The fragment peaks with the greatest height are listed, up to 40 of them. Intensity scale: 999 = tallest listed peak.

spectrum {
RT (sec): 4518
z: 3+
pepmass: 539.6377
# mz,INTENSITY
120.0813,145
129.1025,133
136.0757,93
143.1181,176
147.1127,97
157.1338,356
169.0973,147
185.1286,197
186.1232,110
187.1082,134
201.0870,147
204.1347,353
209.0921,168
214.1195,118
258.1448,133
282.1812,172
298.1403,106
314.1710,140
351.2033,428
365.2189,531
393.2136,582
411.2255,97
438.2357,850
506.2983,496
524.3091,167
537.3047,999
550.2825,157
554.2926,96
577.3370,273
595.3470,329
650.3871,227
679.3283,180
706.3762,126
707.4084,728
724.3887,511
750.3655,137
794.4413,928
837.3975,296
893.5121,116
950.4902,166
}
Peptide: EPAILAEVSGIVSFGK
Estimated confidence: confident, 99%
PTMs: none | Formula: C74H121N17O23 | Theoretical neutral mass: 1615.8821 Da | Precursor error: +5.7 ppm | Explained intensity: 83% | Bonds covered: 13 of 15 | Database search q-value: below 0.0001 | Protein: DNA-directed RNA polymerase subunit beta' (rpoC, Q7N9A3) | Protein's organism: Photorhabdus laumondii | Neutral mass: 1615.891 Da
Fragment annotation: y1 +K (147.1127); y2 +G (204.1347); y3 +F (351.2033); y4 +S (438.2357); y5 +V (537.3047); y6 +I (650.3871); y7 +G (707.4084); y8 +S (794.4413); y9 +V (893.5121); b3 +EPA (298.1403); b4 +I (411.2255); b5 +L (524.3091); b6 +A (595.3470); b7 +E (724.3887); y1-H2O (129.1025); y2-H2O (186.1232); y2-NH3 (187.1082); b2-H2O (209.0921); b4-H2O (393.2136); b5-H2O (506.2983); b6-H2O (577.3370); b7-H2O (706.3762); AI-CO internal (157.1338); PA internal (169.0973); AI internal (185.1286); AE internal (201.0870); SGI internal (258.1448); PAI internal (282.1812); LAE internal (314.1710); imm(F) (120.0813)
Looks chimeric with: VNPGSVILSAEMMLR (3+, m/z 539.62): b2 (214.1195); y4 (550.2825); b6 (554.2926); y5 (679.3283); y6 (750.3655); y7 (837.3975); y8 (950.4902)

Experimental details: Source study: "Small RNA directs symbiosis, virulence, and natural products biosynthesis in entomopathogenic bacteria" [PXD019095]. The sample was sourced from Photorhabdus laumondii. The study examines how the Hfq-dependent small RNA ArcZ controls specialized metabolite production in entomopathogenic bacteria by base-pairing with the mRNA of the repressor HexA. Label-free proteomics of bacterial cell pellets was used alongside transcriptomics to describe the regulon. Proteins were cut into peptides with trypsin. Recorded on Q Exactive.